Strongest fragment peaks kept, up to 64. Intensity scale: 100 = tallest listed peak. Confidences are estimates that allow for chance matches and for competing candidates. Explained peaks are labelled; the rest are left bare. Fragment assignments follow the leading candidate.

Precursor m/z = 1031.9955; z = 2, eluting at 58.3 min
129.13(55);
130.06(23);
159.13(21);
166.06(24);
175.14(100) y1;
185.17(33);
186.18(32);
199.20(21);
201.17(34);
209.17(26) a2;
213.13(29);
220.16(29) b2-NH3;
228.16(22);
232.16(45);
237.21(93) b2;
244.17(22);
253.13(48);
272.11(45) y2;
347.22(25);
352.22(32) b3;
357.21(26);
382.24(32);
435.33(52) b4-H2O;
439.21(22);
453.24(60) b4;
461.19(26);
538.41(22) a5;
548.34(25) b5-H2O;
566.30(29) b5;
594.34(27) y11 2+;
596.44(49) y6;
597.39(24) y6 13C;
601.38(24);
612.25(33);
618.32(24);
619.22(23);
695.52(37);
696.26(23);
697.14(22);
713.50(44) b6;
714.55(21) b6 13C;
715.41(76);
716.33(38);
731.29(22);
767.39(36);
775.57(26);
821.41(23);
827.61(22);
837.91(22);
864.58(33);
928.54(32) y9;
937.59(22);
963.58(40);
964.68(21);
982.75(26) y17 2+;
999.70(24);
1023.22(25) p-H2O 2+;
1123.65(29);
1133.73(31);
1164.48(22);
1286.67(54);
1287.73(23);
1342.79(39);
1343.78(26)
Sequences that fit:
1. VHDTIFYC(cam)VANM(ox)PGAVPR - 0.99
Modifications: carbamidomethylation on C8 and oxidation on M12; Molecular formula: C91H139N25O26S2; Precursor mass error: -0.0 ppm; Explained intensity: 36%; Bond coverage: 11 of 17; Taxon: Mycolicibacterium smegmatis

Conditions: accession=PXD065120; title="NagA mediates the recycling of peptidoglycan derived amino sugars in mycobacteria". Species sampled: Mycolicibacterium smegmatis. The sample: material: whole cells; medium: Middlebrook 7H9; time: mid-exponential phase (OD600 0.8); genotype: wild type. Protein digestion was performed with trypsin. The instrument used was Orbitrap Fusion. Fragment m/z values are accurate only to about 0.5.